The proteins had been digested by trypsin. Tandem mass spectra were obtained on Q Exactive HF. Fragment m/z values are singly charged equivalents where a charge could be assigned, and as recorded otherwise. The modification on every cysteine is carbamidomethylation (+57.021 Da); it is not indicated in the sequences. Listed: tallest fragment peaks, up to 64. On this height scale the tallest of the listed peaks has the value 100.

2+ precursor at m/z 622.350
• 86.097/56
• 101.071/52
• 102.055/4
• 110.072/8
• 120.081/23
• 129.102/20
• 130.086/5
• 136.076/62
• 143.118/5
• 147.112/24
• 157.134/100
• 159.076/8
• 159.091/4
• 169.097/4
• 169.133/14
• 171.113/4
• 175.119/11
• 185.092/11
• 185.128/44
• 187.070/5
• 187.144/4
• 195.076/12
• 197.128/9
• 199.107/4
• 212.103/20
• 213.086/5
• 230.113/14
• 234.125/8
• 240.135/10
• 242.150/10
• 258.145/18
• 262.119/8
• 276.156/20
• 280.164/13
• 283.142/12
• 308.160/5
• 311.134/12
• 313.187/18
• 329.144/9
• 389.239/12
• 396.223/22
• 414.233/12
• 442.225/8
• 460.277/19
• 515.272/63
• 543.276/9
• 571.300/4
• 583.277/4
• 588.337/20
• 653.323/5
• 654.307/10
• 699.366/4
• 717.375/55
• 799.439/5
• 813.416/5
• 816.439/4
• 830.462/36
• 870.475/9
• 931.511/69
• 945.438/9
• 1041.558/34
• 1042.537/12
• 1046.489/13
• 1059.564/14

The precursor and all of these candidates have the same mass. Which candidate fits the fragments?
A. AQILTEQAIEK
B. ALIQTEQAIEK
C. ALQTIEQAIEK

C, i.e. ALQTIEQAIEK.

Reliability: 99%
Annotation:
- 86.097: immonium L/I
- 101.071: immonium Q
- 102.055: immonium E
- 129.102: y1-H2O
- 130.086: y1-NH3
- 147.112: y1
- 157.134: a2
- 185.128: b2
- 212.103: internal QT-H2O
- 230.113: internal QT
- 242.150: internal LQ
- 258.145: y2-H2O
- 276.156: y2
- 311.134: internal EQA-H2O
- 313.187: b3
- 329.144: internal EQA
- 389.239: y3
- 396.223: b4-H2O
- 414.233: b4
- 460.277: y4
- 571.300: y5-NH3
- 588.337: y5
- 699.366: y6-H2O
- 717.375: y6
- 830.462: y7
- 931.511: y8
- 1041.558: y9-H2O
- 1042.537: y9-NH3
- 1059.564: y9